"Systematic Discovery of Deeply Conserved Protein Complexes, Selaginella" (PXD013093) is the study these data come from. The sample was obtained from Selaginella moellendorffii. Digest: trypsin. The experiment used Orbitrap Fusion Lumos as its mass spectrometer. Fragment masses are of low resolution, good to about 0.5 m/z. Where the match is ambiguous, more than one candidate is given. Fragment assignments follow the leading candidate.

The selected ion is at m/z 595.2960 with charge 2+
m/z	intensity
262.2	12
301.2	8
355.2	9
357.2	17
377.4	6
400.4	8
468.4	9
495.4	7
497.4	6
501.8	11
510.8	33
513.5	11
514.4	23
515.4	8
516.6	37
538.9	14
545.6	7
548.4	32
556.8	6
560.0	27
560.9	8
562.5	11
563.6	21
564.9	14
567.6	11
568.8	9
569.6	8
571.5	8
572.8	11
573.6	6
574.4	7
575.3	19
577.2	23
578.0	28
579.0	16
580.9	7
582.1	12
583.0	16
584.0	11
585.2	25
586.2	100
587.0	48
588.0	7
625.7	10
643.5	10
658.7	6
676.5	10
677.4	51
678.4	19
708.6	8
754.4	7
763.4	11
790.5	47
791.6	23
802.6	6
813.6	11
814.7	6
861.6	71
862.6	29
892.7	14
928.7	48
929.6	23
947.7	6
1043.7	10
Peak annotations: [(586.2, "precursor-H2O 2+"), (861.6, "y7"), (677.4, "y5"), (928.7, "b9"), (790.5, "y6"), (516.6, "y9 2+"), (862.6, "y7 M+1"), (560.0, "y10 2+"), (514.4, "y4"), (791.6, "y6 M+1"), (929.6, "b9 M+1"), (678.4, "y5 M+1"), (262.2, "y2"), (813.6, "b8"), (513.5, "b6"), (676.5, "b7"), (1043.7, "b10"), (400.4, "b5"), (515.4, "y4 M+1"), (495.4, "b6-H2O"), (497.4, "y4-NH3"), (377.4, "y3"), (814.7, "b8 M+1")]
Candidate peptides: {"ASGLALYHDDK": "99%"}
Precursor error: -0.0 ppm